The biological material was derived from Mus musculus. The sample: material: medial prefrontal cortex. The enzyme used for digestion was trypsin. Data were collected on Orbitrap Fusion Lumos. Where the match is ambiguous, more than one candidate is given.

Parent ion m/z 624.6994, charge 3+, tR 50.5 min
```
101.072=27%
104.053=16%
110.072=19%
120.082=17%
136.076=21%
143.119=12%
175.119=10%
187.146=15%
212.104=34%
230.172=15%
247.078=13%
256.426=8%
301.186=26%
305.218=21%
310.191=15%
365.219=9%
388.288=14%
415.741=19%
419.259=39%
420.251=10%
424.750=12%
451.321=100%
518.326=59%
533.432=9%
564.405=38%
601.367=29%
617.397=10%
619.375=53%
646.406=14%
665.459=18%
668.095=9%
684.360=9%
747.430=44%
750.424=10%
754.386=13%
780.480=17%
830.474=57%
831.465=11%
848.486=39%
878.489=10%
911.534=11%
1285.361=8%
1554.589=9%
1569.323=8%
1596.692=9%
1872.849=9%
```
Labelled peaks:
y1: 451.321
b2: 518.326
b5-H2O: 830.474
b3: 619.375
b4: 747.430
b5: 848.486
b1: 419.259
y2: 564.405
b3-H2O: 601.367
imm Q: 101.072
whole tag: 305.218
y3: 665.459
y4: 780.480
imm M: 104.053
MD internal: 247.078
b5-NH3: 831.465
y5: 911.534
Best hit: [TMTpro]-NVTQTLMDTLK[TMTpro]
Posterior probability: 99%
Mods: a TMTpro tag on the N-terminus and a TMTpro tag on K11
Calculated mass: 1871.0683 Da
Precursor error: +4.3 ppm
Intensity explained: 61%
Bonds covered: 10 of 10
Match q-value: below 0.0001
Protein match: Rab3 GTPase-activating protein non-catalytic subunit (Rab3gap2, Q8BMG7)
Protein's organism: Mus musculus
Precursor neutral mass: 1871.076 Da
Residues the ladder does not order: none